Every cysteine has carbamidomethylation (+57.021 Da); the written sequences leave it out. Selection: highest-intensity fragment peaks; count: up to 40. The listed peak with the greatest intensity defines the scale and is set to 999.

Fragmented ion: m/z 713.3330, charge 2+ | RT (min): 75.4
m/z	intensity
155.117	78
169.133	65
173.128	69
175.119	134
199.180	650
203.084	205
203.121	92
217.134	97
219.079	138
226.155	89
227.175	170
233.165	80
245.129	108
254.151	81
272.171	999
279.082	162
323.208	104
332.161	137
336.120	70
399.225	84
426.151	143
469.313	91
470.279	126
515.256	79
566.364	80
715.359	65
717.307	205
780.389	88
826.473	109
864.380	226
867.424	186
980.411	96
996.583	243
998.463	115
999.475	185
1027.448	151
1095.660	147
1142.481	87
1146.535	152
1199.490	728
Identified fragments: 175.119 y(1) +R, 272.171 y(2) +P, 515.256 y(4) +QD, 717.307 y(6) +SD, 864.380 y(7) +F, 1027.448 y(8) +Y, 1142.481 y(9) +D, 1199.490 y(10) +G, 227.175 b(2) +II, 399.225 b(4) +GD, 199.180 a(2), 336.120 internal GDY
Potential peptides:
#1 IIGDYFSDQDPR, 99%
Formula: C63H92N16O22 | Calculated mass: 1424.6572 Da | Cleavages seen: 8 of 11 | Measured neutral mass: 1424.651 Da

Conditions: Origin (species): Cricetulus griseus. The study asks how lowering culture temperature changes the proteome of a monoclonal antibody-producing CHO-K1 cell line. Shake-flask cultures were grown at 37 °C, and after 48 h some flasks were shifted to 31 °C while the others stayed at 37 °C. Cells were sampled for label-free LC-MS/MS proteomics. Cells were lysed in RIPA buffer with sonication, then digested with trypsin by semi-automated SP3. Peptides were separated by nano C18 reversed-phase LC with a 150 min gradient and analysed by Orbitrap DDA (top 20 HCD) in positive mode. The sample: strain: CHO-K1 (monoclonal antibody producing); material: cells; medium: SFM-II; treatment: temperature shift to 31 °C. Digestion enzyme: trypsin. Recorded with HCD fragmentation (instrument: Orbitrap Eclipse).